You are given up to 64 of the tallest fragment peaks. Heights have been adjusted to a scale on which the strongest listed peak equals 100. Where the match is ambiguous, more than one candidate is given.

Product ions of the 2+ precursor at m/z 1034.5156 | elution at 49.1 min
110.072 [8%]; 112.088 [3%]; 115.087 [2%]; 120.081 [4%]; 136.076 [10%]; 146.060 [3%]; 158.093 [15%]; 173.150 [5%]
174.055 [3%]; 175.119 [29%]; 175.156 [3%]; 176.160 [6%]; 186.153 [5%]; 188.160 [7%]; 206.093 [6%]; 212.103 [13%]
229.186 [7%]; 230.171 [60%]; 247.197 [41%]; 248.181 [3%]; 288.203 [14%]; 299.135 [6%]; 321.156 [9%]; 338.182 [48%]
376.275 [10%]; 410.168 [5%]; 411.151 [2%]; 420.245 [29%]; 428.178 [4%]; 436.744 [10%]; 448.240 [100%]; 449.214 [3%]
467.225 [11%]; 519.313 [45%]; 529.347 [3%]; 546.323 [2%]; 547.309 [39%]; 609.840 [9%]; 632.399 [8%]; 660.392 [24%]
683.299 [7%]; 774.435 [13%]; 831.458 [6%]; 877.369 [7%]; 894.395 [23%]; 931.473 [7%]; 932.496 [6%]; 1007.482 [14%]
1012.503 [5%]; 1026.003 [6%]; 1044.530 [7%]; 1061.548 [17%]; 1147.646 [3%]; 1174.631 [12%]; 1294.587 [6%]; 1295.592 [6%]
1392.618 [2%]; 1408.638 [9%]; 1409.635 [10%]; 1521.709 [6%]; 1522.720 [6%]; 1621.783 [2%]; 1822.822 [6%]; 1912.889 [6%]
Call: [TMT6plex]-W[Dioxidation]VLNGTELPNSEEYR
P(correct): 0.90
Next best: none
Mods: a TMT 6/10/11-plex tag on the N-terminus and dioxidation on W1 | Mass error: +2.6 ppm | Protein: Titin (Ttn, A2ASS6) | Organism: Mus musculus | Stretches of unproven order: P9-N10, S11-E12
Marked peaks:
110.072 [8%] (none); 112.088 [3%] (immonium R-NH3); 115.087 [2%] (none); 120.081 [4%] (none); 136.076 [10%] (immonium Y); 146.060 [3%] (none); 158.093 [15%] (y1-NH3); 173.150 [5%] (none)
174.055 [3%] (none); 175.119 [29%] (y1); 175.156 [3%] (none); 176.160 [6%] (none); 186.153 [5%] (none); 188.160 [7%] (none); 206.093 [6%] (none); 212.103 [13%] (internal-PN)
229.186 [7%] (none); 230.171 [60%] (tag ion); 247.197 [41%] (none); 248.181 [3%] (none); 288.203 [14%] (none); 299.135 [6%] (internal-PNS); 321.156 [9%] (y2-NH3); 338.182 [48%] (y2)
376.275 [10%] (none); 410.168 [5%] (none); 411.151 [2%] (none); 420.245 [29%] (a1); 428.178 [4%] (internal-PNSE); 436.744 [10%] (none); 448.240 [100%] (b1); 449.214 [3%] (y3-H2O)
467.225 [11%] (y3); 519.313 [45%] (a2); 529.347 [3%] (none); 546.323 [2%] (none); 547.309 [39%] (b2); 609.840 [9%] (none); 632.399 [8%] (a3); 660.392 [24%] (b3)
683.299 [7%] (y5); 774.435 [13%] (b4); 831.458 [6%] (b5); 877.369 [7%] (y7-NH3); 894.395 [23%] (y7); 931.473 [7%] (none); 932.496 [6%] (b6); 1007.482 [14%] (y8)
1012.503 [5%] (none); 1026.003 [6%] (precursor-NH3++); 1044.530 [7%] (b7-NH3); 1061.548 [17%] (b7); 1147.646 [3%] (none); 1174.631 [12%] (b8); 1294.587 [6%] (y11); 1295.592 [6%] (y11 isotope)
1392.618 [2%] (none); 1408.638 [9%] (y12); 1409.635 [10%] (y12 isotope); 1521.709 [6%] (y13); 1522.720 [6%] (y13 isotope); 1621.783 [2%] (none); 1822.822 [6%] (none); 1912.889 [6%] (none)

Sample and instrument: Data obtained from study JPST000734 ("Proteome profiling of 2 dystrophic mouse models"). Species sampled: Mus musculus. Digestion was done with trypsin. The measurements used Q Exactive as the mass spectrometer and HCD for fragmentation.